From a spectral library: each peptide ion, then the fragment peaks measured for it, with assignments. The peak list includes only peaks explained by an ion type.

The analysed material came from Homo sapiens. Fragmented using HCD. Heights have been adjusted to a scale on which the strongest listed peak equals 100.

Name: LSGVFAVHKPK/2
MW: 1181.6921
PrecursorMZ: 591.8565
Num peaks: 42
110.072 23 Imm-H
120.082 21 Imm-F
129.103 69 y1-18
147.114 7 y1
173.130 25 a2
183.114 15 b2-18
201.125 28 b2
219.115 4 internal FA
226.120 9 internal SGV-18
226.156 31 y2-18
237.136 25 internal VH
240.136 61 b3-18
244.131 16 internal SGV
244.167 63 y2
258.146 23 b3
266.163 100 internal HK
304.168 4 internal GVF
308.174 16 internal AVH
329.220 54 a4
340.216 4 y6^2
354.251 9 y3-18
357.215 10 b4
365.231 17 internal VHK
372.264 28 y3
375.206 4 internal GVFA
391.201 4 internal SGVF
413.755 13 y7^2
436.269 28 internal AVHK
455.242 29 internal FAVH
463.288 4 y8^2
491.312 4 y4-18
491.797 17 y9^2
509.322 32 y4
535.315 23 y10^2
583.339 66 parent-17^2
608.390 26 y5
679.428 44 y6
811.452 16 b8
826.496 88 y7
939.552 8 b9
982.590 22 y9
1069.623 12 y10
Confidence: confident, 99%